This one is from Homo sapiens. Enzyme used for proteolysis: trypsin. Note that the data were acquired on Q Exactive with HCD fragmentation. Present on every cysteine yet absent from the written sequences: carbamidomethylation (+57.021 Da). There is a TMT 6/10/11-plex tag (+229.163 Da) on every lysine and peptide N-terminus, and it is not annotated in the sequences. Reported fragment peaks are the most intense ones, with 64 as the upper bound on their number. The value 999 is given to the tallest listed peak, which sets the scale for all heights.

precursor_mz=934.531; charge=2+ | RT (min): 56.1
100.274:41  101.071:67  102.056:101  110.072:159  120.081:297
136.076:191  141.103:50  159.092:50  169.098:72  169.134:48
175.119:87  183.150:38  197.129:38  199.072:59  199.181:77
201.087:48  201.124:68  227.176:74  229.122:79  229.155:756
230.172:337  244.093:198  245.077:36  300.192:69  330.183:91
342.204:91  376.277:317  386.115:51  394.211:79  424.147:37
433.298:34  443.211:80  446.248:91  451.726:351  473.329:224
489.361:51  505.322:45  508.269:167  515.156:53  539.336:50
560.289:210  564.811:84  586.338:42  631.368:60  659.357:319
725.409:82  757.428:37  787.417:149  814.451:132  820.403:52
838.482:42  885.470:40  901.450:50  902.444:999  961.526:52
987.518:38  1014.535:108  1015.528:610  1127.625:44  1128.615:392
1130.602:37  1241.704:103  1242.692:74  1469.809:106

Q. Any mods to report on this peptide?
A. The answer is no.

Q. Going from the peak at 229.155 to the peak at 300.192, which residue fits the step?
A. The gap amounts to 71.037; the matching residue is alanine (A) at residue mass 71.037.

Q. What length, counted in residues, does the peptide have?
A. The peptide is 15 residues long.

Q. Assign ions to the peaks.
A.
* 101.071 = imm Q
* 102.056 = imm E
* 141.103 = int(AP-CO)
* 169.098 = int(AP)
* 199.181 = int(LL-CO)
* 227.176 = int(LL)
* 229.155 = y2
* 230.172 = intact tag
* 244.093 = int(EN)
* 300.192 = y3
* 342.204 = int(DLL)
* 446.248 = b2
* 560.289 = b3
* 659.357 = b4
* 787.417 = b5
* 902.444 = b6
* 1015.528 = b7
* 1128.615 = b8
* 1241.704 = b9
* 1469.809 = b11

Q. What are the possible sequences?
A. SENVQDLLLLDVAPL [secure]

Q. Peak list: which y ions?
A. y2 and y3.

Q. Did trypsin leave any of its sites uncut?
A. There are none.

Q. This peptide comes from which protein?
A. Heat shock 70 kDa protein 1A (HSPA1A, P0DMV8), residues 385 to 399.

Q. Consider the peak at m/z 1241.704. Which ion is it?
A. For m/z 1241.704, the assignment is b9: the first 9 residues (SENVQDLLL), charge 1+.